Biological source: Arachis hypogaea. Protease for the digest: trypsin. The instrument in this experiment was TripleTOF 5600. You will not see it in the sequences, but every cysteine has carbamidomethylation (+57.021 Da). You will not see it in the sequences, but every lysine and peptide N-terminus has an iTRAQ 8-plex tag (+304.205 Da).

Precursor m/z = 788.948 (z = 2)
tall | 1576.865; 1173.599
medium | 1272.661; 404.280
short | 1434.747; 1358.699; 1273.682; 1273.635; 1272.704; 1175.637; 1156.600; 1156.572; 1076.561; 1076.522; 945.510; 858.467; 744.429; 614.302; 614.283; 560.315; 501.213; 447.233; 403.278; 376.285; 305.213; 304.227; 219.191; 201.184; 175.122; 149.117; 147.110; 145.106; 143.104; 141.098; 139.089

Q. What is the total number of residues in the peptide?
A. Its length is 12 residues.

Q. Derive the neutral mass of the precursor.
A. 1575.881 Da, from (m/z − 1.00728) × 2.

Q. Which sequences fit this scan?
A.
1) VPMSNALISGQR - very strong, 99%

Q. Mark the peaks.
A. y1 175.122; whole tag 305.213; a1 376.285; b1 404.280; y4 447.233; int. PMSNA 501.213; y5 560.315; y7 744.429; y8 858.467; y9 945.510; y10 1076.561; y11-17 1156.572; y11 1173.599

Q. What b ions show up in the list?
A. b1.

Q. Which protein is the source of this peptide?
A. Catalase (Ahy_A08g037744, A0A445BRP0), residues 405 to 416.